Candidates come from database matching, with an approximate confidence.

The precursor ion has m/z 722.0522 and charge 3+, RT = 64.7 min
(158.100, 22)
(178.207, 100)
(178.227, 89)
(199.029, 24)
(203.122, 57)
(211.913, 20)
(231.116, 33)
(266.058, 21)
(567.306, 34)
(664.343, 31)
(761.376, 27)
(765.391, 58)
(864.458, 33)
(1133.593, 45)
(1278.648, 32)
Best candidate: MVLTTK(+114.04)VGSPATVTFQQNK, probable
PTMs: a diglycine remnant of ubiquitin on K6
Elemental formula: C94H158N26O30S
Monoisotopic mass: 2163.1358 Da
Error: -0.5 ppm
Matched intensity: 46%
Backbone bonds with an ion: 5 of 18
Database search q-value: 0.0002
Protein: Nucleosome-remodeling factor subunit BPTF (BPTF, Q12830)
Observed mass: 2163.135 Da
Ions assigned: a2 at 203.12 | b2 at 231.12 | y10++ at 567.31 | y5 at 664.34 | y6 at 765.39 | y7 at 864.46 | y10 at 1133.59

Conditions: The specimen is from Homo sapiens. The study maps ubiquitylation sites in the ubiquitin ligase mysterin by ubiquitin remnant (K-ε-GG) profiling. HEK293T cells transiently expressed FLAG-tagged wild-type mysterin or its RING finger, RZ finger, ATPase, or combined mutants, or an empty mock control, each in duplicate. Conditions of this sample: strain: HEK293T; material: cells; genotype: mysterin RING finger mutant (H4014N) overexpression; extract: K-ε-GG ubiquitin remnant peptide enrichment. Proteolysis was carried out with trypsin. Setup: Orbitrap Fusion Lumos, HCD.